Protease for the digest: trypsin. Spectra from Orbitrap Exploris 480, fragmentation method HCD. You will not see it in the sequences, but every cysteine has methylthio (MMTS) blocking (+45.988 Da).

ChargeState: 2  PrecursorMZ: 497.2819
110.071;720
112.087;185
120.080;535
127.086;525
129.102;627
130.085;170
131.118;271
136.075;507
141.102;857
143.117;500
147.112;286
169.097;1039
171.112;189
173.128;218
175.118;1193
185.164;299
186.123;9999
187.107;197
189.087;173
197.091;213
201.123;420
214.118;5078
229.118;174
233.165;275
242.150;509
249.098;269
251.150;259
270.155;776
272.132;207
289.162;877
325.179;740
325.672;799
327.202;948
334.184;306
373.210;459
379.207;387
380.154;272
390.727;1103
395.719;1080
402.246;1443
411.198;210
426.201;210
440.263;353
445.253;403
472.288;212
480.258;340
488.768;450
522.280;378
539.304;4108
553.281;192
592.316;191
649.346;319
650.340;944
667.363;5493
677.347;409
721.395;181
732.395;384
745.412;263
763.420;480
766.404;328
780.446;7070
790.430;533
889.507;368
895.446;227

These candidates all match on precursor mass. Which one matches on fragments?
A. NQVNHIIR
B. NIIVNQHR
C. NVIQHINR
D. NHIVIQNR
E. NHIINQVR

Choose C, NVIQHINR.

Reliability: very strong, 99%
Assignments: a2 at 186.12; y6 at 780.45; y5 at 667.36; b2 at 214.12; y4 at 539.30; y3 at 402.25; y1 at 175.12; y6²⁺ at 390.73; b3 at 327.20; y5-NH3 at 650.34; y2 at 289.16; y5-NH3²⁺ at 325.67; y4²⁺ at 270.16; imm H at 110.07; IQ internal at 242.15; y6-NH3 at 763.42; p-NH3²⁺ at 488.77; IQH internal at 379.21; y4-NH3 at 522.28; y7²⁺ at 440.26; y5²⁺ at 334.18; HI internal at 251.15; b2-NH3 at 197.09; y2-NH3 at 272.13; b5 at 592.32; imm R-NH3 at 112.09